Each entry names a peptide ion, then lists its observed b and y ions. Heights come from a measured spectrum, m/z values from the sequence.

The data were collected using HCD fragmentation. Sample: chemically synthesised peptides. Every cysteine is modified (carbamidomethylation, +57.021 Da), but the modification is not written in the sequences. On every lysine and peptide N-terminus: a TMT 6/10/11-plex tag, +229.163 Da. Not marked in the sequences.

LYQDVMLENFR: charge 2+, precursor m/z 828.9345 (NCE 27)
175.119|26 y_1
322.187|8 y_2
343.254|84 b_1
436.230|47 y_3
506.318|35 b_2
565.273|9 y_4
634.376|20 b_3
678.357|7 y_5
749.403|100 b_4
809.397|18 y_6
848.472|31 b_5
908.466|81 y_7
979.512|29 b_6
1023.493|15 y_8
1092.596|16 b_7
1151.551|18 y_9
1221.639|21 b_8
1314.615|36 y_10
1335.682|7 b_9
1482.750|4 b_10

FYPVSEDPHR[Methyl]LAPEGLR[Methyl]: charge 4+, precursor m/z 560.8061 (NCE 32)
189.135|3 y_1
293.171|7 y_5^2
359.240|5 y_3
377.239|10 b_1
391.900|13 y_10^3
430.242|1 y_11^3
470.290|2 y_8^2
488.283|2 y_4
491.256|2 b_10^3
502.267|2 y_13^3
528.951|2 b_11^3
538.820|5 y_9^2
540.302|100 b_2
552.630|3 b_12^3
567.641|2 y_15^3
585.336|15 y_5
587.346|79 y_10^2
637.355|2 b_3
644.860|12 y_11^2
656.373|2 y_6
709.381|12 y_12^2
736.423|12 b_4
752.897|71 y_13^2
769.457|1 y_7
802.431|7 y_14^2
823.455|3 b_5
828.441|1 b_12^2
850.958|1 y_15^2
1067.525|3 b_7

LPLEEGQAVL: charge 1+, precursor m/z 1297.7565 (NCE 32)
343.254|100 b_1
440.307|10 b_2
553.391|22 b_3
682.434|38 b_4
811.476|34 b_5
868.498|17 b_6
955.509|16 y_9
996.556|41 b_7
1067.593|46 b_8
1166.662|30 b_9

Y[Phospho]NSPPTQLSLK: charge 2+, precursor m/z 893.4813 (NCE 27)
376.276|85 y_1
473.200|33 b_1
489.360|28 y_2
556.847|16 y_8^2
576.392|53 y_3
587.243|37 b_2
674.275|100 b_3
689.476|29 y_4
771.328|7 b_4
817.534|17 y_5
969.428|10 b_6
1015.635|24 y_7
1097.487|15 b_7
1112.688|99 y_8
1199.720|20 y_9
1210.571|29 b_8
1297.603|7 b_9
1313.763|14 y_10
1410.687|12 b_10

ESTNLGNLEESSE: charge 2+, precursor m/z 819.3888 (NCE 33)
148.060|31 y_1
235.092|28 y_2
322.124|7 y_3
359.213|13 b_1
446.245|9 b_2
451.167|3 y_4
547.292|17 b_3
661.335|70 b_4
774.419|45 b_5
831.441|42 b_6
945.484|100 b_7
1058.568|37 b_8
1187.611|33 b_9
1316.653|15 b_10

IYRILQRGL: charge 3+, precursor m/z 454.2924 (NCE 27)
132.102|19 y_1
189.123|6 y_2
293.687|6 y_5^2
331.713|100 b_3^2
343.254|32 b_1
345.224|6 y_3
388.255|23 b_4^2
444.797|13 b_5^2
473.283|32 y_4
506.318|19 b_2
508.826|16 b_6^2
509.811|10 y_8^2
586.367|23 y_5
699.451|16 y_6

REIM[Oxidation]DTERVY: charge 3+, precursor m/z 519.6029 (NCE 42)
182.081|40 y_1
193.639|35 b_1^2
258.161|51 b_2^2
281.150|10 y_2
314.703|13 b_3^2
386.271|5 b_1
388.220|5 b_4^2
437.251|44 y_3
445.734|30 b_5^2
496.258|10 b_6^2
515.314|17 b_2
560.779|13 b_7^2
566.293|57 y_4
628.398|5 b_3
638.829|2 b_8^2
667.341|100 y_5
782.368|59 y_6

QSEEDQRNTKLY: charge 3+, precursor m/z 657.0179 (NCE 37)
182.081|2 y_1
295.165|1 y_2
358.229|12 b_1
445.261|4 b_2
512.311|2 y_6^2
551.770|3 b_7^2
574.303|12 b_3
576.340|100 y_7^2
633.854|4 y_8^2
652.423|6 y_3
698.375|4 y_9^2
703.346|14 b_4
753.471|6 y_4
806.412|10 y_11^2
818.373|78 b_5
867.514|10 y_5
946.432|3 b_6
1611.818|1 y_11

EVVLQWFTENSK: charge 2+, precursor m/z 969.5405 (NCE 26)
359.213|39 b_1
376.276|22 y_1
458.281|55 b_2
463.308|21 y_2
557.350|85 b_3
577.351|41 y_3
670.434|80 b_4
706.393|21 y_4
790.438|4 y_11^2
798.492|100 b_5
807.441|50 y_5
954.509|76 y_6
984.572|49 b_6
1131.640|32 b_7
1140.589|86 y_7
1232.688|14 b_8
1268.647|60 y_8
1361.730|17 b_9
1381.731|52 y_9
1475.773|9 b_10
1480.800|32 y_10
1562.805|9 b_11
1579.868|17 y_11

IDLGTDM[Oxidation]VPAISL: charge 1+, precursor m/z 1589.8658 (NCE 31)
219.134|1 y_2
332.218|1 y_3
343.254|15 b_1
458.281|51 b_2
500.308|15 y_5
571.365|20 b_3
599.376|2 y_6
628.387|14 b_4
729.434|13 b_5
844.461|100 b_6
991.497|62 b_7
1090.565|55 b_8
1187.618|2 b_9
1258.655|13 b_10
1371.739|12 b_11
1458.771|3 b_12

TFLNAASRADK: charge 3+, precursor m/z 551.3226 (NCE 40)
331.218|43 b_1
359.724|6 y_4^2
376.276|100 y_1
403.240|4 y_5^2
438.759|5 y_6^2
474.277|9 y_7^2
478.286|58 b_2
491.303|36 y_2
531.299|10 y_8^2
545.814|14 b_8^2
562.340|58 y_3
587.841|10 y_9^2
591.370|38 b_3
638.846|29 b_10^2
661.375|16 y_10^2
705.413|44 b_4
776.450|22 b_5
805.473|2 y_5
847.488|9 b_6
876.510|2 y_6
934.520|4 b_7
1061.590|3 y_8